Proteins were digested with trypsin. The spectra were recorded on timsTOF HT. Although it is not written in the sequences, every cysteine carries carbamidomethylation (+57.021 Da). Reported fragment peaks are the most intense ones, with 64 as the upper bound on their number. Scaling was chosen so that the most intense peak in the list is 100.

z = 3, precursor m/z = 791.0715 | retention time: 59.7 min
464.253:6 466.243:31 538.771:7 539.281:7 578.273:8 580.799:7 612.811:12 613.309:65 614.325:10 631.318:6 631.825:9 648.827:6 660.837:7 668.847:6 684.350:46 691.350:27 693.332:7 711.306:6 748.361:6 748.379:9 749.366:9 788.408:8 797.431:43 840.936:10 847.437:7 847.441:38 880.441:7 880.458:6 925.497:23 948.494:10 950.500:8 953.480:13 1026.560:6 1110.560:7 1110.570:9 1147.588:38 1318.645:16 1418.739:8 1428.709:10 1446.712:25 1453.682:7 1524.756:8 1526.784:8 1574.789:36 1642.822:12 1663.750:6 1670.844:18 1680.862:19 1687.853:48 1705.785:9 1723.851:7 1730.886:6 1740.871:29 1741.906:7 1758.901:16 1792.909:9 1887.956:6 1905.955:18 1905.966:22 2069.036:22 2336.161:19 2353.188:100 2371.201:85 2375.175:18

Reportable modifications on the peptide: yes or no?
No, none to report.

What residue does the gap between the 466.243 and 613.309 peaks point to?
The gap amounts to 147.066; the matching residue is phenylalanine (F) at residue mass 147.068.

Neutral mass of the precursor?
Neutral mass = 3 × (m/z − 1.00728) = 2370.193 Da.

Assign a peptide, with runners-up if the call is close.
SRGNYIGVTQANGQQLAFYQR
ID confidence: confident, 99%

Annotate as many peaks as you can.
466.24 → y3
538.77 → b10 2+
578.27 → b5
612.81 → y10 2+
613.31 → y4
631.32 → b12 2+
631.83 → b12 2+ isotope
684.35 → y5
691.35 → b6
748.38 → b7
797.43 → y6
840.94 → y15 2+
847.44 → b8
925.50 → y7
948.49 → b9
953.48 → b18 2+
1110.57 → y9
1147.59 → b11
1318.65 → b13
1428.71 → b14-H2O
1446.71 → b14
1524.76 → y13
1574.79 → b15
1670.84 → b16-NH3
1680.86 → y15
1687.85 → b16
1730.89 → a17
1740.87 → b17-H2O
1758.90 → b17
1887.96 → b18-H2O
1905.96 → b18
2069.04 → b19
2371.20 → p

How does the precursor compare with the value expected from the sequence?
Calculation gives m/z 791.0682, hence an error of +4.1 ppm.

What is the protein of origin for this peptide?
Uncharacterized protein (A0A6M4B9K2, Pseudomonas phage), residues 313 to 333.

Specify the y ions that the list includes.
y3, y4, y5, y6, y7, y9, y10, y13 and y15.

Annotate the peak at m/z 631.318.
You are looking at b12 2+ at m/z 631.318, which corresponds to the first 12 residues (SRGNYIGVTQAN), charge 2+.